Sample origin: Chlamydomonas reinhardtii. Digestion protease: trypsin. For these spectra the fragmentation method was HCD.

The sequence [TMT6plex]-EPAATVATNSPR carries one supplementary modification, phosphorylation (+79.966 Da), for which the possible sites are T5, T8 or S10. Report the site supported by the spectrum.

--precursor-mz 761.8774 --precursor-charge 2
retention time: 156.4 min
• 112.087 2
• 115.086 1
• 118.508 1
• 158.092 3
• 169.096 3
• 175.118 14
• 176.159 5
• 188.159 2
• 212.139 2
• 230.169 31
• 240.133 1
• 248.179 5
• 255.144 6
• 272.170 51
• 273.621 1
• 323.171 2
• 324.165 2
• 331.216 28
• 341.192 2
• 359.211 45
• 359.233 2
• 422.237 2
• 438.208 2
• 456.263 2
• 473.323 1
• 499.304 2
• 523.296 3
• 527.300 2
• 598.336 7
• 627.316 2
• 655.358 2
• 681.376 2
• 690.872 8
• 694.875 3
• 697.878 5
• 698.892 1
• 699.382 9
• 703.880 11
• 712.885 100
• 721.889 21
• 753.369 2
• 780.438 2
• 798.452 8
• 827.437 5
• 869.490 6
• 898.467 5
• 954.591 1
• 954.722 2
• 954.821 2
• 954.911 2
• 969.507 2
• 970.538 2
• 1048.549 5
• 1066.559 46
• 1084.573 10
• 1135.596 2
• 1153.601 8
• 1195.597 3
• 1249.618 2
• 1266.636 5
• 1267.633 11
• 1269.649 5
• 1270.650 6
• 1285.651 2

Placement on S10 fits b(8) at 970.538 and b(9) at 1084.573; placement on T8 does not. Evidence: b(5) at 699.382, b(6) at 798.452 and b(9) at 1084.573. Fits S10. Does not fit T5. It sits on S10: [TMT6plex]-EPAATVATNS[Phospho]PR.

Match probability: 99%
Peak assignments:
112.087 imm R-NH3
158.092 y(1)-NH3
169.096 internal PA
175.118 y(1)
230.169 tag ion
240.133 internal PAA
255.144 y(2)-NH3
272.170 y(2)
331.216 a(1)
341.192 y(3)-H3PO4
359.211 b(1)
456.263 b(2)
499.304 a(3)
527.300 b(3)
598.336 b(4)
627.316 y(6)-H3PO4
681.376 b(5)-H2O
699.382 b(5)
712.885 prec-H3PO4^2
780.438 b(6)-H2O
798.452 b(6)
827.437 y(8)-H3PO4
869.490 b(7)
898.467 y(9)-H3PO4
969.507 y(10)-H3PO4
970.538 b(8)
1066.559 b(9)-H2O
1084.573 b(9)
1153.601 b(10)-H3PO4